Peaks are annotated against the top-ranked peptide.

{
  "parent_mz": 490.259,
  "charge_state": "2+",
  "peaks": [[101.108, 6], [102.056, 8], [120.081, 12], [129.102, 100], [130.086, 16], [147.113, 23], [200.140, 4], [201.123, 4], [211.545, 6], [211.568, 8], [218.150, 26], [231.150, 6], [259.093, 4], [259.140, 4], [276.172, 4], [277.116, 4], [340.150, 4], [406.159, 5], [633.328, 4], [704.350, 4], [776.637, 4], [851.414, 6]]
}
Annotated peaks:
mz,ion
129.102,y(1)-H2O
218.150,y(2)
147.113,y(1)
130.086,y(1)-NH3
120.081,Imm-F
102.056,Imm-E
851.414,y(7)
101.108,a(1)
406.159,int(FEE)
277.116,int(FE)
200.140,y(2)-H2O
201.123,y(2)-NH3
259.093,int(EE)
276.172,b(2)
633.328,b(5)
704.350,y(6)
259.140,b(2)-NH3
Call: KFEEVEAK
Confidence: 99%
Modified residues: none; Chemical formula: C44H70N10O15; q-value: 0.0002; Precursor neutral mass: 978.503 Da; Order taken from the database: E3-V5

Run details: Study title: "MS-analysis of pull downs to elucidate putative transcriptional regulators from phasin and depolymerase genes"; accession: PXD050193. The sample was obtained from Cupriavidus necator H16. The protease used was trypsin. Mass spectrometer used: Q Exactive HF. Peaks come from MaxQuant's processed lists, in which most multiply charged fragments are given as 1+.